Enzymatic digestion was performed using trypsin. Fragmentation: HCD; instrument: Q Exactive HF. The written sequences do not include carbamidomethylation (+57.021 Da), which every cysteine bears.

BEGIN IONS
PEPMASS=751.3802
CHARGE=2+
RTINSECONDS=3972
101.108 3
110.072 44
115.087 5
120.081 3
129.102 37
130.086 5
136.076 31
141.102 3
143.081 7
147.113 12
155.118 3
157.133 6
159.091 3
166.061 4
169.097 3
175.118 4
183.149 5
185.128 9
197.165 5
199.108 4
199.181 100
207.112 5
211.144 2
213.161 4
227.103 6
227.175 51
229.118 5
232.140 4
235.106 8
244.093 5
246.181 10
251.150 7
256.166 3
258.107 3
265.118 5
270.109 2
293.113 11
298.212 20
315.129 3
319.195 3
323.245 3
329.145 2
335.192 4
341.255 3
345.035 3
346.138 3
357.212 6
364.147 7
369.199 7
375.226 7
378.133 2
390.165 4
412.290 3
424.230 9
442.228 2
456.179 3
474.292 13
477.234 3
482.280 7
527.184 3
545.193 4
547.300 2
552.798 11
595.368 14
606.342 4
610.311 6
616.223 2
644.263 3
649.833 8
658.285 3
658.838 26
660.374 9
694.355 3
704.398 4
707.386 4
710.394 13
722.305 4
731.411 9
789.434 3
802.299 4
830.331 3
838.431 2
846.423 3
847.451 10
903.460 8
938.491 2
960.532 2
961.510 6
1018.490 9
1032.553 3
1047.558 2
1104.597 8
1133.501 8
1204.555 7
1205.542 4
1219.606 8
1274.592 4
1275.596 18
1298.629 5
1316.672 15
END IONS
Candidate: IIAADN[Deamidated]GDAWVEVK 99%
Molecular formula: C67H104N16O23 | Monoisotopic mass: 1500.7460 Da | Precursor error: -0.1 ppm | Share of listed intensity explained: 43% | Bonds covered: 11 of 13 | Measured neutral mass: 1500.746 Da
Peak labels:
101.11,imm K
129.10,y_1-H2O
130.09,y_1-NH3
147.11,y_1
159.09,imm W
199.18,a_2
227.18,b_2
244.09,internal GDA
246.18,y_2
256.17,internal IAA
258.11,internal AAD
298.21,b_3
357.21,y_3-H2O
375.23,y_3
474.29,y_4
660.37,y_5
731.41,y_6
903.46,y_8
1018.49,y_9
1133.50,y_10
1204.56,y_11
1275.60,y_12